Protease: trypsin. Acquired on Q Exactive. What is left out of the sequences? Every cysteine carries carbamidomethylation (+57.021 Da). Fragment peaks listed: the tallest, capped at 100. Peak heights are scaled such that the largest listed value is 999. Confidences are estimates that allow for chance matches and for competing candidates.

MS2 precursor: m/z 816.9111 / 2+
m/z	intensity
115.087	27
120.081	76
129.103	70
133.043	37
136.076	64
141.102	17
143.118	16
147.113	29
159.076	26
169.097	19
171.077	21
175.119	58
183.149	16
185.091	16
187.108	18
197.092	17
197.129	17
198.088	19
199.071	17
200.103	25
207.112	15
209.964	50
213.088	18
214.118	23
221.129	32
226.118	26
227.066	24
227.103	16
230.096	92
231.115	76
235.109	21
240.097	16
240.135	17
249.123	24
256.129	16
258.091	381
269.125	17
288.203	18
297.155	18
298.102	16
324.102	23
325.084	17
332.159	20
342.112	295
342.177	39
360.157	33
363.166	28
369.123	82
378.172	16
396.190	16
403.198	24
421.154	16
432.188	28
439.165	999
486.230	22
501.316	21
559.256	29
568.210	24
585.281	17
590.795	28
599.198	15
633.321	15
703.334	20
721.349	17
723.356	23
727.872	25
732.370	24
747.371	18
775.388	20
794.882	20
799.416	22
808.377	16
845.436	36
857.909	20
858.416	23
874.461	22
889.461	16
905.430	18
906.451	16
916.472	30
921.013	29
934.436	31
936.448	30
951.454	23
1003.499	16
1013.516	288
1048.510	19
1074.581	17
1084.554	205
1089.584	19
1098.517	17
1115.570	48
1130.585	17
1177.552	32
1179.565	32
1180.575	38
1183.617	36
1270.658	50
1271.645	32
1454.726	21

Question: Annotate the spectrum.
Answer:
175.119 y1
845.436 y8
916.472 y9
1013.516 y10
1084.554 y11
1183.617 y12
1270.658 y13
235.109 b2
363.166 b3
432.188 b4-H2O
207.112 a2
136.076 imm. Y

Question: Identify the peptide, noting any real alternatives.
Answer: YAQSVAPASAAASPWR
How sure: 0.99
Runners-up: n/a

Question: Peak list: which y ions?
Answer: y1, y8, y9, y10, y11, y12 and y13.

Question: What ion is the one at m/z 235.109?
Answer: What appears at m/z 235.109 is b2, namely the first 2 residues (YA), charge 1+.

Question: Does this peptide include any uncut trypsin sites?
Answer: Missed sites: 0.